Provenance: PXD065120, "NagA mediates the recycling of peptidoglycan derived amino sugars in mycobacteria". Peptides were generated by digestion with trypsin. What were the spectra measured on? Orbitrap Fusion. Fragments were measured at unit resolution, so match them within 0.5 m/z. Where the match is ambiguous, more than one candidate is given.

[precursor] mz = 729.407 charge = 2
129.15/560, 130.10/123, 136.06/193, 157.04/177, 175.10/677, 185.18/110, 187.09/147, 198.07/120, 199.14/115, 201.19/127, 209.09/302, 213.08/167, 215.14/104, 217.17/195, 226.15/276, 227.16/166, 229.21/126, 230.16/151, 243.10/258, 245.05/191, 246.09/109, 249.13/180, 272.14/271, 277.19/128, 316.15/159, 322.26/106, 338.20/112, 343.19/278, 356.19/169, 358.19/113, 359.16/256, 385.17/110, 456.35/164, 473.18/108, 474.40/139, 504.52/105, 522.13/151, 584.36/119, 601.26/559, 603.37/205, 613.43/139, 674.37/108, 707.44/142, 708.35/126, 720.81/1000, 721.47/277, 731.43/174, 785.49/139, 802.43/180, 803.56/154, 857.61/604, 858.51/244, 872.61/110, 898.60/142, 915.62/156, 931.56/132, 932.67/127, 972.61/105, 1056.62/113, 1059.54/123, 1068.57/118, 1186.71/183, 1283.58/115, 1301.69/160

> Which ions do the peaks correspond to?
y1 +R (175.10), y4 +ALN (473.18), y8 (857.61), y9 +D (972.61), y11 +IT (1186.71), y12 +D (1301.69), b2 +RD (272.14), b3 +I (385.17), b5 +TD (601.26), b7 +AL (785.49), b8 +L (898.60), b10 +SA (1056.62), y1-H2O (157.04), b5-NH3 (584.36), a1 (129.15), precursor-H2O 2+ (720.81), y8 M+1 (858.51)

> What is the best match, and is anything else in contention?
RDITDALLSALNR
Certainty: 0.99

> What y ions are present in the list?
y1, y4, y8, y9, y11 and y12.

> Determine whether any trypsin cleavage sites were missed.
Number missed: 1, directly after R1.